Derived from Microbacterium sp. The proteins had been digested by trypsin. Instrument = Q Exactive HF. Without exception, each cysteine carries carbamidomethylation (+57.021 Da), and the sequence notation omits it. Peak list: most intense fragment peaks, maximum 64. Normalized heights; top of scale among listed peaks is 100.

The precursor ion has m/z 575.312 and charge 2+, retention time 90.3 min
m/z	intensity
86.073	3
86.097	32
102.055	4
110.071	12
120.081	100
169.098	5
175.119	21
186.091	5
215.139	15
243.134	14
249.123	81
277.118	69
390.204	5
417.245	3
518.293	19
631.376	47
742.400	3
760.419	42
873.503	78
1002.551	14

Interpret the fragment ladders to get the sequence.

A neutral mass of 1148.609 Da follows from the precursor at m/z 575.312 with charge 2+.

The y series is read from the C-terminus and starts from water plus a proton (19.018):
y1 175.119: +156.101 = R
y3 417.245: +242.126 = a gap consistent with E + L/I, or K + N
y4 518.293: +101.048 = T
y5 631.376: +113.083 = L/I
y6 760.419: +129.043 = E
y7 873.503: +113.084 = L/I
y8 1002.551: +129.048 = E
Remaining mass between the last y ion and MH+: 147.07 = F

From a start of one proton (1.007), the b ions read from the N-terminal end:
b2 277.118: +276.111 = a gap consistent with E + F
b3 390.204: +113.086 = L/I

These steps get as far as FELELT<242.126>R, leaving the gaps open. Leu and Ile weigh the same, so both are written L.

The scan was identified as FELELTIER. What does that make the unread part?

242.126: IE, 242.127 by calculation
The peptide's calculated mass is 1148.608 Da.

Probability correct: 99%
Peak labels:
86.097	immonium L/I
102.055	immonium E
120.081	immonium F
175.119	y1
215.139	int LT
243.134	int EL
249.123	a2
277.118	b2
390.204	b3
417.245	y3
518.293	y4
631.376	y5
760.419	y6
873.503	y7
1002.551	y8